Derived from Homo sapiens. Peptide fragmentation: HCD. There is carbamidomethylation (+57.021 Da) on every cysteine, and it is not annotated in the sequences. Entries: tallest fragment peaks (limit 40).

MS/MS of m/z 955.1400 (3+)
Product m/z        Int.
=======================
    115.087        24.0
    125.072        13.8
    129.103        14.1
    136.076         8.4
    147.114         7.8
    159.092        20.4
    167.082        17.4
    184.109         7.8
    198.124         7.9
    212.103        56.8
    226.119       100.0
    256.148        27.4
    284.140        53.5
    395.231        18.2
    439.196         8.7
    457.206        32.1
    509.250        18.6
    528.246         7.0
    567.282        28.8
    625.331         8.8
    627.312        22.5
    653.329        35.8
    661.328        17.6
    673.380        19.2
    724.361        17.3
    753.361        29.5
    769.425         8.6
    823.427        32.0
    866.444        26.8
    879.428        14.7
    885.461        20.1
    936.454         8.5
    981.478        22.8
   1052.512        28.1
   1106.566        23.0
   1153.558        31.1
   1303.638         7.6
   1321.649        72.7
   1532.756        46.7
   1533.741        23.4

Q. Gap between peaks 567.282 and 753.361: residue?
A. The two peaks differ by 186.079; this matches tryptophan (W), residue mass 186.079.

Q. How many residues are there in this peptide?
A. Residues: 28.

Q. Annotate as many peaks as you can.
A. y1 +K at 147.114 | y3 +FT at 395.231 | y5 +GD at 567.282 | y5^2 at 284.140 | y6 +W at 753.361 | y7 +I at 866.444 | y8 +D at 981.478 | y9 +A at 1052.512 | y10 +T at 1153.558 | y12 +PA at 1321.649 | y12^2 at 661.328 | y14 +PN at 1532.756 | y16^2 +PQ at 879.428 | b8 at 627.312 | b9 +P at 724.361 | b10 +V at 823.427 | b12 +PW at 1106.566 | y1-H2O at 129.103 | y12-H2O at 1303.638 | int. PN-CO at 184.109 | int. PQ-CO at 198.124 | int. PN at 212.103 | int. PQ at 226.119 | int. PSSGGA at 457.206 | int. PWPQ at 509.250 | W immonium at 159.092

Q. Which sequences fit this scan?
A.
* VAPSSGGAPVPWPQPNPATADIWGDFTK: near certain